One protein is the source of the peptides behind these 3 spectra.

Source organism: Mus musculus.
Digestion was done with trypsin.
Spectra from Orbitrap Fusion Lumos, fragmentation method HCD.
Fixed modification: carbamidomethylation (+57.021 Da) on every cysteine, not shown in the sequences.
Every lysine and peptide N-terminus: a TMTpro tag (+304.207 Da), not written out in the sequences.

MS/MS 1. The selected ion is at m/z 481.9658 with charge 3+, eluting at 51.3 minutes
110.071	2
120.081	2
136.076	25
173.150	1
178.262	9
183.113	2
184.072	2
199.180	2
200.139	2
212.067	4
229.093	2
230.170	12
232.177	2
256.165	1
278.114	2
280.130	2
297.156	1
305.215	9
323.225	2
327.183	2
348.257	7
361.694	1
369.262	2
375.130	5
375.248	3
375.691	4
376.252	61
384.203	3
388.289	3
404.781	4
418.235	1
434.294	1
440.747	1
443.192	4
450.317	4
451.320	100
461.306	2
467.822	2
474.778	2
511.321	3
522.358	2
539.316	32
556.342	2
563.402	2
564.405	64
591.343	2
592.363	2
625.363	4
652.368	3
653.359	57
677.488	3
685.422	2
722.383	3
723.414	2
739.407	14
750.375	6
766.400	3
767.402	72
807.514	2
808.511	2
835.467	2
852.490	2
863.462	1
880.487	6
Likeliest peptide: AYNNLIK [99%]
Ions assigned:
451.320  y1
564.405  y2
677.488  y3
376.252  b1
539.316  b2
653.359  b3
767.402  b4
880.487  b5
434.294  y1-NH3
750.375  b4-NH3
863.462  b5-NH3
348.257  a1
511.321  a2
625.363  a3
739.407  a4
852.490  a5
229.093  int(NN)
278.114  int(YN)
136.076  imm. Y
305.215  whole tag

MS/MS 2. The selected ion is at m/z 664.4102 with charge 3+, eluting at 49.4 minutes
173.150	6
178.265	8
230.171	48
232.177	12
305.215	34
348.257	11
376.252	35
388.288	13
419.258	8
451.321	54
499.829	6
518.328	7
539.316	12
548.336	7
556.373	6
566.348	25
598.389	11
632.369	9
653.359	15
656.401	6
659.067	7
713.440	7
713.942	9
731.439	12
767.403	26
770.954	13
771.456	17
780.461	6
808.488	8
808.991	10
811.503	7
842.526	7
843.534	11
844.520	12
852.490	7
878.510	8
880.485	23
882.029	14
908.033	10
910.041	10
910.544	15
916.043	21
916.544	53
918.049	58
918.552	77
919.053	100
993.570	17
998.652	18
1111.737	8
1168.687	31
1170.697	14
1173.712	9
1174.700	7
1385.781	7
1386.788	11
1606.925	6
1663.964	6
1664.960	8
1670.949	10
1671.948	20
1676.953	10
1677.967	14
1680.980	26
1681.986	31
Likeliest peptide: AYNNLIKDK [99%]
Ions assigned:
451.321  y1
566.348  y2
998.652  y3
499.829  y3++
1111.737  y4
556.373  y4++
808.488  y8++
376.252  b1
539.316  b2
653.359  b3
767.403  b4
880.485  b5
993.570  b6
713.440  b7++
770.954  b8++
548.336  y2-H2O
348.257  a1
852.490  a5
305.215  whole tag
713.942  b7++ 13C
771.456  b8++ 13C
808.991  y8++ 13C

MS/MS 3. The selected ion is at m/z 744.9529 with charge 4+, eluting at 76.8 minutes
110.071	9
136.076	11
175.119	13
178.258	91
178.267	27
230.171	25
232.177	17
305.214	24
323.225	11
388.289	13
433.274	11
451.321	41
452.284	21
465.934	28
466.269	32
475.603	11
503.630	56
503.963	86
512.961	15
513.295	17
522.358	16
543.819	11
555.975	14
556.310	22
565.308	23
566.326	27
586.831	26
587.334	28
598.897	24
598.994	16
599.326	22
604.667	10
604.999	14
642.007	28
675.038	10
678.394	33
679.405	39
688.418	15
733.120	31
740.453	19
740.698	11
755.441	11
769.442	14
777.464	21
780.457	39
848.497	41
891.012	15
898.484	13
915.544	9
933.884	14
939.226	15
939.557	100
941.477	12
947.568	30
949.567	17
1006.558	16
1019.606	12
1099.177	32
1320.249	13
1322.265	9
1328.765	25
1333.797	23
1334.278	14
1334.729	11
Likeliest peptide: FNITPEIKNDIEKAK [99%]
Ions assigned:
451.321  y1
522.358  y2
598.897  y5++
1099.177  y11++
733.120  y11+++
452.284  b1
566.326  b2
679.405  b3
780.457  b4
1006.558  b6
891.012  b10++
740.453  parent-H2O++++
740.698  parent-NH3++++
305.214  whole tag

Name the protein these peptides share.
Carnitine O-acetyltransferase (Crat, P47934).

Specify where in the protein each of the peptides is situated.
AYNNLIK (262-268), AYNNLIKDK (262-270), FNITPEIKNDIEKAK (383-397).

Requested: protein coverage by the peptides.
24 of 626 residues (4%).